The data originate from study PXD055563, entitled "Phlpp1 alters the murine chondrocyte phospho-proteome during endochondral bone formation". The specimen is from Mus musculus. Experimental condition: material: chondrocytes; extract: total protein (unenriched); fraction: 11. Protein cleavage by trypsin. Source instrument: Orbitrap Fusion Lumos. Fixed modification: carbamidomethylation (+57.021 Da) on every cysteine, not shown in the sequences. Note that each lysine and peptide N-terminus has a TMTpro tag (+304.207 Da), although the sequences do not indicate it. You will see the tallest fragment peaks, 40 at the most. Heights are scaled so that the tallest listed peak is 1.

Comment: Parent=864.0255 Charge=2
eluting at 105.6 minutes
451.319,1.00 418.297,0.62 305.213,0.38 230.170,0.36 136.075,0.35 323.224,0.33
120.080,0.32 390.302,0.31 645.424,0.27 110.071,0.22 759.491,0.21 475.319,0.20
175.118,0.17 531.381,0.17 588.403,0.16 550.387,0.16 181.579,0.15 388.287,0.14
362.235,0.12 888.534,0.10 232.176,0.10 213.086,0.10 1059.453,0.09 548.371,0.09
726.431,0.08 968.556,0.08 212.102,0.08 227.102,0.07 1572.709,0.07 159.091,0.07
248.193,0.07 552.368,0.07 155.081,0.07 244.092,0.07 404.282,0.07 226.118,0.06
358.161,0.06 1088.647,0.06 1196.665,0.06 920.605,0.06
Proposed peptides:
1. ILLDELSSTK (confidence 99%)
Modified residues: only the fixed ones | Formula: C65[13C]14H137N13[15N]4O24 | Mass error: -0.5 ppm | Intensity explained: 45% | Bonds covered: 8 of 9 | Measured neutral mass: 1726.036 Da | Order not shown by the fragments: L3-D4
Identified fragments:
* 451.319 = y1
* 552.368 = y2
* 726.431 = y4
* 968.556 = y6
* 1196.665 = y8
* 418.297 = b1
* 531.381 = b2
* 759.491 = b4
* 888.534 = b5
* 1088.647 = b7
* 390.302 = a1
* 358.161 = int LDE
* 305.213 = cleaved tag